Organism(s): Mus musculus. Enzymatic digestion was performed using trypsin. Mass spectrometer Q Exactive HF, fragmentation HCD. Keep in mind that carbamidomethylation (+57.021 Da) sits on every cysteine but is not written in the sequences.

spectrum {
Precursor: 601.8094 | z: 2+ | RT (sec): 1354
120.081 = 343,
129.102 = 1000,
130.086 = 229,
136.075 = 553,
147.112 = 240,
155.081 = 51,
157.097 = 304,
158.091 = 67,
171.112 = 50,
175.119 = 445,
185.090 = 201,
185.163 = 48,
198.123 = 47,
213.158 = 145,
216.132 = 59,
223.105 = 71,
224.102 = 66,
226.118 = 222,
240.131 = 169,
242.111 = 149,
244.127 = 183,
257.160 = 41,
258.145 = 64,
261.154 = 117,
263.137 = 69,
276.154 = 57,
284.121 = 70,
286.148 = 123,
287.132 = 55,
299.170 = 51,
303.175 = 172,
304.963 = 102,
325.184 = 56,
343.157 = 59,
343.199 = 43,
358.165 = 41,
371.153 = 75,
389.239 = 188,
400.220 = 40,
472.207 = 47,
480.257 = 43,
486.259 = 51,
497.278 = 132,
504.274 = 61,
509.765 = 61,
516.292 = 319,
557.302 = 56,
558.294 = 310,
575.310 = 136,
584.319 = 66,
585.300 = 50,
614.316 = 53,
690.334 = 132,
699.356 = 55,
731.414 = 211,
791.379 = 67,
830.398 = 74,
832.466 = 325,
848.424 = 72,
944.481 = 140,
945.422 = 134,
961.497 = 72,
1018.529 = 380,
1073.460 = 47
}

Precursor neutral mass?
A neutral mass of 1201.604 Da follows from (m/z − 1.00728) × 2.

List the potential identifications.
1. SPGETSKPRPF | 99%

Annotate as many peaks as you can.
120.081,F immonium
157.097,a2
185.090,b2
224.102,b3-H2O
242.111,b3
263.137,y2
284.121,internal-PGE
343.157,a4
371.153,b4
472.207,b5
509.765,y9++
516.292,y4
558.294,y10++
731.414,y6
832.466,y7
944.481,y8-NH3
961.497,y8
1018.529,y9

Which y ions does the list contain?
y2, y4, y6, y7, y8, y9 and y10.

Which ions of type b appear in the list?
b2, b3, b4 and b5.

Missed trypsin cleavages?
It has none.